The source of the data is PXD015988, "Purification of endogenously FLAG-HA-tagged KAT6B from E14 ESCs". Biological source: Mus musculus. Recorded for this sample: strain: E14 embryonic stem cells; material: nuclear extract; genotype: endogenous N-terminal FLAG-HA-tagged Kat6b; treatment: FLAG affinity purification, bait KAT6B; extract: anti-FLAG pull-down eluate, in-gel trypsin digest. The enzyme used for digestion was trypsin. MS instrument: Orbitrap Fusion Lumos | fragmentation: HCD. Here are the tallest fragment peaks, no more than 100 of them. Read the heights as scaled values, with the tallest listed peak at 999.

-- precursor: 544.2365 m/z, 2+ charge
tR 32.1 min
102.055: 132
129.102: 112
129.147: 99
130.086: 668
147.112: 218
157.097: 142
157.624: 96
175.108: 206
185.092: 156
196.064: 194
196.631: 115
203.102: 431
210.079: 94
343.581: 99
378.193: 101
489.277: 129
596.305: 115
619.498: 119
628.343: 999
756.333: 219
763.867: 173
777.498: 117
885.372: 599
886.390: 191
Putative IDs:
* TTEC[+57.0215]SNTFK	99%
Modifications: carbamidomethylation on C4; Molecular formula: C44H70N12O18S; Calculated mass: 1086.4652 Da; Mass error: -6.2 ppm; Share of listed intensity explained: 52%; Bond coverage: 4 of 8; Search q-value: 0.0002; From protein: WD40 repeat-containing protein SMU1 (Smu1, Q3UKJ7); Protein positions: 380-388; Protein's organism: Mus musculus; Order not fixed by the main ion series: S5-F8
Ions assigned:
imm(E): 102.055
y1-18: 129.102
y1-17: 130.086
y1: 147.112
a2: 175.108
b2-18: 185.092
b2: 203.102
y5: 596.305
y6: 756.333
y7: 885.372